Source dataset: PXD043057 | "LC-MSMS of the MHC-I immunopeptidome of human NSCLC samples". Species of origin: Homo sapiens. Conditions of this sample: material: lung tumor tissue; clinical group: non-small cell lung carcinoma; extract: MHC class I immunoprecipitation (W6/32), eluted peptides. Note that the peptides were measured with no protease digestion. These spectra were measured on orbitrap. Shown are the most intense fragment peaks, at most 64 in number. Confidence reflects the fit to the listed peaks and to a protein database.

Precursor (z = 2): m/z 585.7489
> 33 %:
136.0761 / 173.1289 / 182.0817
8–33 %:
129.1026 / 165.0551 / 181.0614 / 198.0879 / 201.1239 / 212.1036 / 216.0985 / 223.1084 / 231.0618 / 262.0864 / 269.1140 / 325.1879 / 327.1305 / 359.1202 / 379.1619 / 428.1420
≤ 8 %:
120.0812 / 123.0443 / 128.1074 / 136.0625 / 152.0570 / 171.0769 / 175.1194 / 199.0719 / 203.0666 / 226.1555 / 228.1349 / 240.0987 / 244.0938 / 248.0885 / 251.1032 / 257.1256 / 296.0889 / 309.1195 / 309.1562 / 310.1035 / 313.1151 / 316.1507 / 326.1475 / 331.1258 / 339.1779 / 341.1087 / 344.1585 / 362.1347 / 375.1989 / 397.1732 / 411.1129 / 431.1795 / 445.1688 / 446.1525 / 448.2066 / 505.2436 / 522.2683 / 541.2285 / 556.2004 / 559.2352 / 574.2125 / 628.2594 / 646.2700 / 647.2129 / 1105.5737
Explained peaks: 182.0817 y1 +Y, 269.1140 y2 +S, 397.1732 y3 +Q, 201.1239 b2 +SI, 316.1507 b3 +D, 431.1795 b4 +D, 559.2352 b5 +Q, 646.2700 b6 +S, 251.1032 y2-H2O, 379.1619 y3-H2O, 541.2285 b5-H2O, 628.2594 b6-H2O, 173.1289 a2, 198.0879 int(QS-H2O), 203.0666 int(DD-CO), 216.0985 int(QS), 231.0618 int(DD), 244.0938 int(DQ), 257.1256 int(QQ), 313.1151 int(DQS-H2O), 326.1475 int(QSQ-H2O), 331.1258 int(DQS), 344.1585 int(QSQ), 359.1202 int(DDQ), 446.1525 int(DDQS), 136.0761 imm Y
Interpretation: SIDDQSQQSY
Probability correct: 99%
Modified residues: none
Calculated monoisotopic mass: 1169.4837 Da
Explained intensity: 62%
Source protein: Protein YIPF5 (YIPF5, Q969M3)
Position in protein: 17-26
Protein's organism: Homo sapiens
Neutral mass: 1169.483 Da